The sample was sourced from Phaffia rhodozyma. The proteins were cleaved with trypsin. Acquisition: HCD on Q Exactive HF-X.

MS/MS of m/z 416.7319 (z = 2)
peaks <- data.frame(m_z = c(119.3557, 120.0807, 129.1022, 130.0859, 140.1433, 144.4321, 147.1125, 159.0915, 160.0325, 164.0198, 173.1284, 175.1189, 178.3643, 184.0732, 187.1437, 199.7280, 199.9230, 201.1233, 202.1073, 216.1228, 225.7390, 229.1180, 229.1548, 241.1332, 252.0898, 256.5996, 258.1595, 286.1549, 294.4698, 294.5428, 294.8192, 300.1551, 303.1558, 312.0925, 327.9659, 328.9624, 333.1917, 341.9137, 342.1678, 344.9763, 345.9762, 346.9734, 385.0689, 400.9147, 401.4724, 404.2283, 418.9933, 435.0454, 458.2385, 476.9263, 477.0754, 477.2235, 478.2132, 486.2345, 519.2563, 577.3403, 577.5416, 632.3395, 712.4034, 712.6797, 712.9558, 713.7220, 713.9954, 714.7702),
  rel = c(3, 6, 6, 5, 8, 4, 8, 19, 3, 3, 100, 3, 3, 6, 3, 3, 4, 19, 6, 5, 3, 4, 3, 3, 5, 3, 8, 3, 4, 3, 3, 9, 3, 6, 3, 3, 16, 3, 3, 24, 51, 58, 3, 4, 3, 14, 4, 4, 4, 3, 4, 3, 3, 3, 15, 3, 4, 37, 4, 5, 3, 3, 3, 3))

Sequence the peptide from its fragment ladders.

The precursor appears at m/z 416.7319 with charge 2+; its neutral mass is 831.449 Da.

With water plus a proton (19.018) as the starting point, the y ladder from the C-terminus reads:
y1 147.1125: +128.0947 = K
y2 333.1917: +186.0792 = W
y3 404.2283: +71.0366 = A
y4 519.2563: +115.0280 = D
y5 632.3395: +113.0832 = L/I
Gap from the last y ion to MH+: 200.12 = a gap, perhaps L/I + S, or T + V

Partial sequence: [gap 200.12]LDAWK. L is written for L/I.

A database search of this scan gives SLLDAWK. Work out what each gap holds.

200.12 = SL (calculated 200.116)
Its calculated mass is 831.449 Da, and the precursor gives 831.449.

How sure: confident
Interpreted peaks: a2 173.13; y5 632.34; W immonium 159.09; b2 201.12; y2 333.19; y4 519.26; y3 404.23; int. LDA 300.16; y1 147.11; y1-H2O 129.10; y1-NH3 130.09; int. LD 229.12; int. LDAW 486.23